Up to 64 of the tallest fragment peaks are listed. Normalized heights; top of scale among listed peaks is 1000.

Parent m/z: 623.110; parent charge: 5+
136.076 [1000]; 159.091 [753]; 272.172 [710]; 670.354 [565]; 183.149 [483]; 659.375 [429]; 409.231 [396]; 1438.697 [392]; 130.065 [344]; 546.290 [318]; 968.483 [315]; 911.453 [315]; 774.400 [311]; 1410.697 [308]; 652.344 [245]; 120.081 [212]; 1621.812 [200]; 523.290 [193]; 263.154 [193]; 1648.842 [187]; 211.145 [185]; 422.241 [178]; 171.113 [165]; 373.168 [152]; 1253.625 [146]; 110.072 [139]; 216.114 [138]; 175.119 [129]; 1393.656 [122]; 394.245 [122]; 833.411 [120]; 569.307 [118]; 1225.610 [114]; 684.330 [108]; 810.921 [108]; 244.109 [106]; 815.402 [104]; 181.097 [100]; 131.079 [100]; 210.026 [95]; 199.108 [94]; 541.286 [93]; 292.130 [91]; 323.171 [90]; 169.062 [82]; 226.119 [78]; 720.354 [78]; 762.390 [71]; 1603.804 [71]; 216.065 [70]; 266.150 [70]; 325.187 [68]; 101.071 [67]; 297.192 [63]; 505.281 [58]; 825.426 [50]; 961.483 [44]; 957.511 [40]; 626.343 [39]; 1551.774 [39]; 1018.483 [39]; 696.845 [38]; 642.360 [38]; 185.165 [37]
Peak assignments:
mz,ion
136.08,immonium Y
159.09,immonium W
272.17,y2
670.35,b7
183.15,internal PI-CO
659.38,y5
409.23,y3
546.29,y4
968.48,y8
911.45,y7
774.40,y6
1410.70,y13
652.34,b7-H2O
120.08,immonium F
523.29,b6
211.15,internal PI
422.24,internal PPAGV
171.11,a2
110.07,immonium H
216.11,internal GW-CO
175.12,y1
1393.66,y13-NH3
833.41,b8
569.31,internal PPAGVF
1225.61,y11
810.92,y15 2+
244.11,internal GW
815.40,b8-H2O
181.10,b2-H2O
199.11,b2
541.29,y9 2+
292.13,internal YQ
323.17,internal PPAG
226.12,internal PAG
762.39,y14 2+
1603.80,y15-NH3
266.15,internal PPA
325.19,internal PAGV
101.07,immonium Q
505.28,b6-H2O
961.48,b9
1018.48,b10
696.85,y13-H2O 2+
642.36,a7
Likeliest peptide: TPPAGVFYQGWS[+27.9949]ATPIANGSLGHDIHHPR (40%) or TPPAGVFYQGWSAT[+27.9949]PIANGSLGHDIHHPR (30%) or TPPAGVFYQGWSATPIANGS[+27.9949]LGHDIHHPR (15%)
The peaks do not settle the modification site.

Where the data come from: Protease: trypsin. Source instrument: Q Exactive HF.